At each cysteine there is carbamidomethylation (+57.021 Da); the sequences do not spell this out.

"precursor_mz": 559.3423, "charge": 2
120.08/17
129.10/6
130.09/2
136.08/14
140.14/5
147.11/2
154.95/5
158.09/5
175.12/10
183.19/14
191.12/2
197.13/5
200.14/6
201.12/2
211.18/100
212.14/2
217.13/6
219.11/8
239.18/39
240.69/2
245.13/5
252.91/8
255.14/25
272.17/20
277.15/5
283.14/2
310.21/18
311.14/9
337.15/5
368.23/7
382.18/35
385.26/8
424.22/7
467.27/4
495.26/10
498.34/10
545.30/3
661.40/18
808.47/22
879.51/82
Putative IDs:
1. (+26.02)-IVAFYLLPR, 0.85
Modifications: an acetaldehyde adduct on the N-terminus | Bond coverage: 7 of 8 | Measured neutral mass: 1116.670 Da | Stretches of unproven order: I1-V2
Peak identities: 175.12 is y1 | 272.17 is y2 | 385.26 is y3 | 498.34 is y4 | 661.40 is y5 | 808.47 is y6 | 879.51 is y7 | 239.18 is b2 | 310.21 is b3 | 158.09 is y1-NH3 | 255.14 is y2-NH3 | 368.23 is y3-NH3 | 211.18 is a2 | 191.12 is internal AF-CO | 219.11 is internal AF | 277.15 is internal YL | 283.14 is internal FY-CO | 311.14 is internal FY | 382.18 is internal AFY | 424.22 is internal FYL | 495.26 is internal AFYL | 120.08 is imm F | 136.08 is imm Y

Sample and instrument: Protease used: trypsin. Instrument | Q Exactive.